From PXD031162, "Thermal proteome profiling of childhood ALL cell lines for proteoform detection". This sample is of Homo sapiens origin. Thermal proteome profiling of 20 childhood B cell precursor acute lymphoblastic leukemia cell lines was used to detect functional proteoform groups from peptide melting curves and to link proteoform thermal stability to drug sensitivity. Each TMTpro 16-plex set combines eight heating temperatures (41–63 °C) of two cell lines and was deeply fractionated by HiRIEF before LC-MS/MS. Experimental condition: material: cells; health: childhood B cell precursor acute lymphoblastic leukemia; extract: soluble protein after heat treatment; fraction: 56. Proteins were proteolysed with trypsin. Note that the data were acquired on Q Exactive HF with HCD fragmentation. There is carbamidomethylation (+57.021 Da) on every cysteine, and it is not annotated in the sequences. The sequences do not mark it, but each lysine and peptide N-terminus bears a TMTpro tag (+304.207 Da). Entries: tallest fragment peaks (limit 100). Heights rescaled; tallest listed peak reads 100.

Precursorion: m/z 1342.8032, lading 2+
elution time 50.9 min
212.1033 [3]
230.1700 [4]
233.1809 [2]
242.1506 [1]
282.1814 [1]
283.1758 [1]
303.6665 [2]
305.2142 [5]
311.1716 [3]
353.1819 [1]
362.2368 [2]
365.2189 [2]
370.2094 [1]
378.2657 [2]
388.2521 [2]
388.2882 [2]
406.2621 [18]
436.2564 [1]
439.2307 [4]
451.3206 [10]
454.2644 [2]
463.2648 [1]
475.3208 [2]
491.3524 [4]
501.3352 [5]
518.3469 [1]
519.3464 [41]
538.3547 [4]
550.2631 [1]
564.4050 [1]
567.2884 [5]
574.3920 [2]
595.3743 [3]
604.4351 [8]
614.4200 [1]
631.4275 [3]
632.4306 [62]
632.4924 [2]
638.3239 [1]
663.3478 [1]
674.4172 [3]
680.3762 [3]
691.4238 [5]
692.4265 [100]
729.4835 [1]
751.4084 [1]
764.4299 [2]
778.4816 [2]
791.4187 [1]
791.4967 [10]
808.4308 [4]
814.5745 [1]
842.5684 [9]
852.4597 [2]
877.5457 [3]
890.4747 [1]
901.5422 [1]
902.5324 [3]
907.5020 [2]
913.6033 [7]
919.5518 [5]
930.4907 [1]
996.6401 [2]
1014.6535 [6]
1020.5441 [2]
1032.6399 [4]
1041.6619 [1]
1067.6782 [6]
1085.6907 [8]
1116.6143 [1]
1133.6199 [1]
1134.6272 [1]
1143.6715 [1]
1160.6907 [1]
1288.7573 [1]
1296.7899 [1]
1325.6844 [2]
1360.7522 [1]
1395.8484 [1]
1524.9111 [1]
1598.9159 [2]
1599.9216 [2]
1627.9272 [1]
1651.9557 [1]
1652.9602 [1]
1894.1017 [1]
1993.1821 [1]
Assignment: TIIPLATAPNVQQIQVPGSK via the M+1 peak - 65%; alternatively TIIPLATAPNVQ(+0.98)QIQVPGSK - 20%
Measured neutral mass: 2683.592 Da (M+1 peak)
Annotation, assuming the first:
y1: 451.3206
y2: 538.3547
y3: 595.3743
y4: 692.4265
y5: 791.4967
y6: 919.5518
y7: 1032.6399
y8: 1160.6907
y9: 1288.7573
y12: 1598.9159
b1: 406.2621
b2: 519.3464
b3: 632.4306
b4: 729.4835
b5: 842.5684
b6: 913.6033
b7: 1014.6535
b8: 1085.6907
b10: 1296.7899
b11: 1395.8484
b13: 1651.9557
y4-H2O: 674.4172
y6-H2O: 901.5422
y6-NH3: 902.5324
y8-NH3: 1143.6715
b2-H2O: 501.3352
b3-H2O: 614.4200
b7-H2O: 996.6401
b8-H2O: 1067.6782
a1: 378.2657
a2: 491.3524
a3: 604.4351
a5: 814.5745
int(PN): 212.1033
int(QI): 242.1506
int(PLA): 282.1814
int(PNV): 311.1716
int(QQI): 370.2094
int(PNVQ): 439.2307
int(PLATA): 454.2644
int(PNVQQ): 567.2884
int(PNVQQI): 680.3762
cleaved tag: 305.2142
y12+i: 1599.9216
b13+i: 1652.9602